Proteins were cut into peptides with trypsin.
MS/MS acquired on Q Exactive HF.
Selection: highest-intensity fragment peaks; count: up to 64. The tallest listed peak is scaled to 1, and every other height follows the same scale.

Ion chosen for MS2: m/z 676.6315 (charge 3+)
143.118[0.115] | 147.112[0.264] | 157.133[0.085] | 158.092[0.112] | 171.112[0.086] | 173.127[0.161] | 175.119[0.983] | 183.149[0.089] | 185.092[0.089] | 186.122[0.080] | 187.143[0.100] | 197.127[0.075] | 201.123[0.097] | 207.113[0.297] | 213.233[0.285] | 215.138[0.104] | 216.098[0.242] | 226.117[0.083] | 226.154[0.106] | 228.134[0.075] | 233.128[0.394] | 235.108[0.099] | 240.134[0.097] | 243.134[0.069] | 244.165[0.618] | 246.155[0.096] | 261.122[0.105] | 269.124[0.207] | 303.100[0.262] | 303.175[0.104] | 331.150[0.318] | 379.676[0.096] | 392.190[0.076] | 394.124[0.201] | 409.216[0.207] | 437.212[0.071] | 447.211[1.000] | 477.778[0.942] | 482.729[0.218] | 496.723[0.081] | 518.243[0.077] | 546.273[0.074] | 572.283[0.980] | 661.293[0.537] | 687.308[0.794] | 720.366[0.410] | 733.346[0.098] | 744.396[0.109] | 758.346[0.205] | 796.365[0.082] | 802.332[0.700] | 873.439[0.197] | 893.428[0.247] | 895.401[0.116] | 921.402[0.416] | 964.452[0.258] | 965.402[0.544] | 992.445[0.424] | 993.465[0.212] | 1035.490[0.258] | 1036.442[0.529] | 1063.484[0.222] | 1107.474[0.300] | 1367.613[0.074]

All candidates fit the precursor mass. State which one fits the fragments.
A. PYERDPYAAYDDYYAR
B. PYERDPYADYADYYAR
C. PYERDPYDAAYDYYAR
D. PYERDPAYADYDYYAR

PYERDPYAAYDDYYAR (A). In terms of matched b and y ions, the counts are 19 for A, 17 for B, 17 for C and 17 for D.

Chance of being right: 99%
Peak labels:
175.119 → y(1)
572.283 → y(4)
687.308 → y(5)
802.332 → y(6)
965.402 → y(7)
661.293 → b(5)
1036.442 → y(8)
992.445 → b(8)
921.402 → b(7)
233.128 → a(2)
331.150 → b(5)^2+
1107.474 → y(9)
207.113 → internal YA-CO
964.452 → a(8)
1035.490 → a(9)
1063.484 → b(9)
409.216 → y(3)
758.346 → b(6)
394.124 → internal YDD
158.092 → y(1)-NH3
261.122 → b(2)
235.108 → internal YA
246.155 → y(2)
379.676 → b(6)^2+
496.723 → b(8)^2+
392.190 → y(3)-NH3
546.273 → b(4)